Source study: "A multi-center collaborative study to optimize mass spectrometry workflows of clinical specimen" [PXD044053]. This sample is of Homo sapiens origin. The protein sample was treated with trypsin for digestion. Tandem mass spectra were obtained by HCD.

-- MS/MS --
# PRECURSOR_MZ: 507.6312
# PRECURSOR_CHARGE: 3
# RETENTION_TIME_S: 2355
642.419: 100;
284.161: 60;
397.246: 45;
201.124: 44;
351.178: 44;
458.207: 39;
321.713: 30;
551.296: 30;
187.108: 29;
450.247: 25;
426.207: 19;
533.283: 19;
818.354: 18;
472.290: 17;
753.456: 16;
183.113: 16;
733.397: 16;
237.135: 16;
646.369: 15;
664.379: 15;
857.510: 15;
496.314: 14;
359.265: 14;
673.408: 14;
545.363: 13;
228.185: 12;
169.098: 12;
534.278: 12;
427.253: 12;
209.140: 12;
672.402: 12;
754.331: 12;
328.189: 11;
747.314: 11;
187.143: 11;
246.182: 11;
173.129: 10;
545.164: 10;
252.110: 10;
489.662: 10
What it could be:
#1 VNHVTLSQPK(+58.01)IVK	moderate, 75%
Precursor neutral mass: 1519.872 Da
What each peak is:
ion	m/z
int. VT-CO	173.129
int. VT-H2O	183.113
int. VT	201.124
int. HV-CO	209.140
int. HV	237.135
y2	246.182
int. NH	252.110
int. PK(+58.01)	284.161
y5++	321.713
b3	351.178
y3	359.265
int. PK(+58.01)I	397.246
b4	450.247
int. PK(+58.01)IV	496.314
b5-H2O	533.283
y4	545.363
b5	551.296
y5	642.419
b6-H2O	646.369
b6	664.379
b7-H2O	733.397
y6-NH3	753.456
y7	857.510